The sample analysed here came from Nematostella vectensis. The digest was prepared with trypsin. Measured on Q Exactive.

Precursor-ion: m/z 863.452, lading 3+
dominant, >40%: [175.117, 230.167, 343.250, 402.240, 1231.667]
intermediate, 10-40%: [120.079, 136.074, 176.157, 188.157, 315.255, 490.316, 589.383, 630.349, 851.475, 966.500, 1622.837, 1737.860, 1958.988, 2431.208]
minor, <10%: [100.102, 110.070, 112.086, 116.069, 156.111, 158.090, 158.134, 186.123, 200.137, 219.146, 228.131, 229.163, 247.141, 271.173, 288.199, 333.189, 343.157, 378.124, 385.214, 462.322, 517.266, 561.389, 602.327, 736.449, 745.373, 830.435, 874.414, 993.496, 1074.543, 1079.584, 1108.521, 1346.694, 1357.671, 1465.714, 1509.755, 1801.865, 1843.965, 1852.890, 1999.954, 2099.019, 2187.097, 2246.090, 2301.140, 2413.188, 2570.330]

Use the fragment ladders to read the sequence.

Neutral mass 2587.334 Da (precursor m/z 863.452, 3+).

y series, read from the C-terminus, starting from water plus a proton (19.018):
y1 175.117: +156.099 = R
y2 288.199: +113.082 = L/I
y3 402.240: +114.041 = N
y4 517.266: +115.026 = D
y5 630.349: +113.083 = L/I
y6 745.373: +115.024 = D
y7 874.414: +129.041 = E
y8 1231.667: +357.253 = K(+229.16)
y9 1346.694: +115.027 = D
y10 1509.755: +163.061 = Y
y11 1622.837: +113.082 = L/I
y12 1737.860: +115.023 = D
y13 1852.890: +115.030 = D
y14 1999.954: +147.064 = F
y15 2099.019: +99.065 = V
y16 2246.090: +147.071 = F
Delta (MH+ - last y): 342.25 = L/I with the terminal +229.16

b series (read from the N-terminus; start 1.007, a proton):
b1 343.250: +342.243 = L/I with the terminal +229.16
b2 490.316: +147.066 = F
b3 589.383: +99.067 = V
b4 736.449: +147.066 = F
b5 851.475: +115.026 = D
b6 966.500: +115.025 = D
b7 1079.584: +113.084 = L/I
b9 1357.671: +278.087 = perhaps D + Y, or M + M(+15.99) (order unknown)
b11 1843.965: +486.294 = perhaps E + K(+229.16) (order unknown)
b12 1958.988: +115.023 = D
b14 2187.097: +228.109 = perhaps D + L/I, or E + V, or M + P (order unknown)
b15 2301.140: +114.043 = N
Going from the last b ion to the whole peptide (MH+ minus water): 269.19 = perhaps L/I + R (order unknown)

Peptide: (+229.16)-IFVFDDLYDK(+229.16)EDLDNLR | calculated mass: 2587.358 Da. The masses do not tell L from I, so that choice is not read from the ladders.

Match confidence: 99%
Labelled peaks: 112.09 R-NH3 immonium, 120.08 F immonium, 136.07 Y immonium, 158.09 y1-NH3, 175.12 y1, 200.14 internal-NL-CO, 219.15 internal-FV-CO, 228.13 internal-NL, 230.17 tag ion, 247.14 internal-FV, 271.17 y2-NH3, 288.20 y2, 315.26 a1, 343.16 internal-LDN, 343.25 b1, 378.12 internal-FDD, 385.21 y3-NH3, 402.24 y3, 462.32 a2, 490.32 b2, 517.27 y4, 561.39 a3, 589.38 b3, 602.33 internal-DK(+229.16)E, 630.35 y5, 736.45 b4, 745.37 y6, 851.48 b5, 874.41 y7, 966.50 b6, 1079.58 b7, 1231.67 y8, 1346.69 y9, 1357.67 b9, 1509.76 y10, 1622.84 y11, 1737.86 y12, 1843.97 b11, 1852.89 y13, 1958.99 b12, 1999.95 y14, 2099.02 y15, 2187.10 b14, 2246.09 y16, 2301.14 b15